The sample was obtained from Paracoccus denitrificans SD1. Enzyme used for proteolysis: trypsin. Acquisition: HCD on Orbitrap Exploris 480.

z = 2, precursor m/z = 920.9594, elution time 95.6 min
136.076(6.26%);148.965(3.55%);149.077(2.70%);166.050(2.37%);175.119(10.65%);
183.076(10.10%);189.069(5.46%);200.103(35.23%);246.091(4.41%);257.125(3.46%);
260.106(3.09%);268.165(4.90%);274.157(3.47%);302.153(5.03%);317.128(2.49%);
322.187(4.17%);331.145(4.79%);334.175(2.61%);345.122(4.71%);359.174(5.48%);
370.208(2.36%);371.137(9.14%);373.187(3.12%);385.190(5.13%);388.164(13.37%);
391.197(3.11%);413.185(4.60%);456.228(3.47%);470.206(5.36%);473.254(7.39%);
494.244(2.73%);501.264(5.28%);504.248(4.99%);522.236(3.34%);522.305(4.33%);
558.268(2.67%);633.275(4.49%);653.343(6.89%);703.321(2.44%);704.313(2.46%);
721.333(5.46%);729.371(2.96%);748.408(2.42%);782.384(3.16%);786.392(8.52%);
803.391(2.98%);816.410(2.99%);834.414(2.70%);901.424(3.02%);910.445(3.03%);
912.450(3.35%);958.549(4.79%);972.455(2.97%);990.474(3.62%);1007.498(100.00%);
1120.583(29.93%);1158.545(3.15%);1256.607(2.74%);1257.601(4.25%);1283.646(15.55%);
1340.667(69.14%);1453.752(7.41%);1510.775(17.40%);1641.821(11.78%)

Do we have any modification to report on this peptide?
The answer is no.

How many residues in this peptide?
Peptide length = 16 residues.

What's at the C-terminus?
Arginine [R].

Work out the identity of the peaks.
m/z 175.119: y1 +R
m/z 322.187: y2 +F
m/z 522.305: y4 +SI
m/z 653.343: y5 +M
m/z 782.384: y6 +E
m/z 910.445: y7 +Q
m/z 1007.498: y8 +P
m/z 504.248: y8 2+
m/z 1120.583: y9 +L
m/z 1283.646: y10 +Y
m/z 1340.667: y11 +G
m/z 1453.752: y12 +I
m/z 1510.775: y13 +G
m/z 1641.821: y14 +M
m/z 200.103: b2 +AQ
m/z 331.145: b3 +M
m/z 388.164: b4 +G
m/z 558.268: b6 +IG
m/z 721.333: b7 +Y
m/z 834.414: b8 +L
m/z 990.474: y8-NH3
m/z 183.076: b2-NH3
m/z 371.137: b4-NH3
m/z 703.321: b7-H2O
m/z 704.313: b7-NH3
m/z 816.410: b8-H2O
m/z 912.450: p-NH3 2+
m/z 189.069: MG internal
m/z 260.106: QM internal
m/z 302.153: MGI internal
m/z 317.128: QMG internal
m/z 334.175: IGY internal
m/z 359.174: MGIG internal
m/z 391.197: GIGY internal
m/z 136.076: immonium Y

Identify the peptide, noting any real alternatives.
AQMGIGYLPQEMSIFR, confident

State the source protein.
Lipopolysaccharide export system ATP-binding protein LptB (Pden_2605, A1B598), residues 79 to 94.

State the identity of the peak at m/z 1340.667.
The peak at m/z 1340.667 comes from y11, that is, the last 11 residues (GYLPQEMSIFR), charge 1+.

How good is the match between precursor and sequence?
That is an error of +1.7 ppm, since the calculated m/z is 920.9579.